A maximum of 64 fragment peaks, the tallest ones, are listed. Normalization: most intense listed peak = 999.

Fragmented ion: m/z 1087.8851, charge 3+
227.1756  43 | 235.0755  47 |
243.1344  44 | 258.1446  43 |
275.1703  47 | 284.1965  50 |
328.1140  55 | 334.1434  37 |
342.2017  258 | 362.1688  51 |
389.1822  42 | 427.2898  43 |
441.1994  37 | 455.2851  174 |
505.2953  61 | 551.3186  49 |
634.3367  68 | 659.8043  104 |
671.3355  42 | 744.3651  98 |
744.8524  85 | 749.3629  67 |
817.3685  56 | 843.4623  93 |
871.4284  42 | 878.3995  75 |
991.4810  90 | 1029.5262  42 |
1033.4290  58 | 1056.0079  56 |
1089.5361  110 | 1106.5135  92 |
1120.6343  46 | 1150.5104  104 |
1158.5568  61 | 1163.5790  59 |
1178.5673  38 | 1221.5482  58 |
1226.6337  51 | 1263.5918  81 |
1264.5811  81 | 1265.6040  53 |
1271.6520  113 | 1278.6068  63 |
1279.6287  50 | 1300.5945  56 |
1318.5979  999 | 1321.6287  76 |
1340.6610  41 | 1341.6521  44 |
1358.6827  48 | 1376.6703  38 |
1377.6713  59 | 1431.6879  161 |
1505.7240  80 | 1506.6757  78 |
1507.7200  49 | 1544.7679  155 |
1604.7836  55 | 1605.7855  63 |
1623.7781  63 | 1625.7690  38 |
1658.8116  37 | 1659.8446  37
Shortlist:
  VLELPYQGEELSM(+15.99)VILLPDDIEDESTGLK 99%
Modifications: oxidation on M13
Elemental formula: C144H233N31O52S
Calculated mass: 3260.6262 Da
Precursor mass error: +2.2 ppm
Share of listed intensity explained: 65%
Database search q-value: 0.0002
Protein match: Leukocyte elastase inhibitor (SERPINB1, P30740)
Residues: 216-244
Organism: Homo sapiens
Assignments: 227.18 (internal IL) | 235.08 (internal SM(+15.99)) | 243.13 (internal LE) | 328.11 (internal PDD) | 334.14 (internal SM(+15.99)V) | 342.20 (b3) | 389.18 (internal PYQ) | 427.29 (a4) | 441.20 (internal LPDD) | 455.29 (b4) | 505.30 (y5) | 634.34 (y6) | 659.80 (y12^2) | 749.36 (y7) | 843.46 (b7) | 878.40 (y8) | 991.48 (y9) | 1029.53 (b9) | 1106.51 (y10) | 1158.56 (b10) | 1221.55 (y11) | 1265.60 (y23-NH3^2) | 1271.65 (b11) | 1300.59 (y12-H2O) | 1318.60 (y12) | 1340.66 (b12-H2O) | 1341.65 (b12-NH3) | 1358.68 (b12) | 1431.69 (y13) | 1505.72 (b13) | 1544.77 (y14) | 1604.78 (b14) | 1605.79 (b14+i)

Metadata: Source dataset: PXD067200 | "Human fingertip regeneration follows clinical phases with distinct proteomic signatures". Source species: Homo sapiens. Conditions of this sample: material: wound fluid; clinical group: fingertip amputation wound; treatment: silicone finger cap. Proteolytic enzyme: trypsin. The mass spectrometer used for acquisition was Q Exactive HF.